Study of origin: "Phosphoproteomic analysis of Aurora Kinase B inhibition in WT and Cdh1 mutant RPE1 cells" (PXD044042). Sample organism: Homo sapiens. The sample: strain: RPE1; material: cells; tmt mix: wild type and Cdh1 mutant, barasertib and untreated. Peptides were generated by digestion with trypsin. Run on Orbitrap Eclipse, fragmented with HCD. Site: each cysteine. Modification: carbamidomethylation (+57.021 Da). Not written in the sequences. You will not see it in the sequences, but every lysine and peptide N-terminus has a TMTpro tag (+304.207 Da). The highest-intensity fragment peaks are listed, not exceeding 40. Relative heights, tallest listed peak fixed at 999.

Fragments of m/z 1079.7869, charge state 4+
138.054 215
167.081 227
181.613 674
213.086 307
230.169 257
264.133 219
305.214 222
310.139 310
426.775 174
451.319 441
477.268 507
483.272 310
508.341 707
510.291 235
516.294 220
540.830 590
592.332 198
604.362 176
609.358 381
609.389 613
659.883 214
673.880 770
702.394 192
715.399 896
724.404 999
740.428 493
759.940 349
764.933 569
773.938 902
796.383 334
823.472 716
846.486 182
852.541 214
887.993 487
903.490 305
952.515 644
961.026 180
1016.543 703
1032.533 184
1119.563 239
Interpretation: KDIDHETVVEEQIIGENS[Phospho]PPDYSEYMTGK (0.75); else KDIDHETVVEEQIIGENSPPDY[Phospho]SEYMTGK (0.20)
The peaks do not settle the modification site.
Ion assignments, taking the likeliest candidate: 724.404 -> b7++ | 773.938 -> b8++ | 715.399 -> b7-H2O++ | 673.880 -> b6++ | 823.472 -> b9++ | 508.341 -> y2+ | 1016.543 -> b12++ | 952.515 -> b11++ | 609.389 -> y3+ | 540.830 -> b4++ | 764.933 -> b8-H2O++ | 740.428 -> y4+ | 887.993 -> b10++ | 451.319 -> y1+ | 609.358 -> b5++ | 796.383 -> y11++ | 310.139 -> internal PPD | 483.272 -> b7+++ | 213.086 -> internal PD | 903.490 -> y5+ | 1119.563 -> y7+ | 305.214 -> cleaved tag | 516.294 -> b8+++ | 852.541 -> b2+ | 592.332 -> b10+++ | 1032.533 -> y6+ | 426.775 -> b2++